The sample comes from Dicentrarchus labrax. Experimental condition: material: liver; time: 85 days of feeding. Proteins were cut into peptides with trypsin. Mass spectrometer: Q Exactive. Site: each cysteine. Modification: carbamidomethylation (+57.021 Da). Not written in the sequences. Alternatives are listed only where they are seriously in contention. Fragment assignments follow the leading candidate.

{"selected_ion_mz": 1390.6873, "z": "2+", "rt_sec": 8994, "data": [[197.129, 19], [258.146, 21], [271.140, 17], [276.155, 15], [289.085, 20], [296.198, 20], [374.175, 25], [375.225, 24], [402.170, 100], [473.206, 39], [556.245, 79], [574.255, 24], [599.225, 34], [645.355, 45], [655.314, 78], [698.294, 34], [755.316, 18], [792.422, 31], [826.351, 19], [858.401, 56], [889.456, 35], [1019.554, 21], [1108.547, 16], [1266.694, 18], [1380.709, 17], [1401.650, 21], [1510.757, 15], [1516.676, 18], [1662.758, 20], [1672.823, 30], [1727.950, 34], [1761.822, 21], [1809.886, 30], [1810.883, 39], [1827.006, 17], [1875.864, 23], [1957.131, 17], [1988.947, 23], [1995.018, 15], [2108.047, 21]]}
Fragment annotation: y2+ (276.155); y3+ (375.225); y6+ (645.355); y7+ (792.422); y9+ (1019.554); y12+ (1380.709); y14+ (1672.823); y15+ (1809.886); y18+ (2108.047); b2+ (289.085); b3+ (402.170); b4+ (473.206); b5+ (574.255); b8+ (858.401); b10+ (1108.547); b14+ (1662.758); b15+ (1761.822); b16+ (1875.864); b17+ (1988.947); y2-H2O+ (258.146); b5-H2O+ (556.245); b6-H2O+ (655.314); a3+ (374.175); int GNV (271.140); y15+ 13C (1810.883)
Best hit: [+42.0106]-MDLATVNALHYEDFVNIFGNVVEK
Confidence: 99%
Alternative assignments: none
Molecular formula: C126H190N30O39S
Explained intensity: 71%
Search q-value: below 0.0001
Protein's organism: Dicentrarchus labrax
Precursor neutral mass: 2779.360 Da
Order not fixed by the main ion series: M1-D2, N7-A8, Y11-E12, D13-F14, G19-V21, E23-K24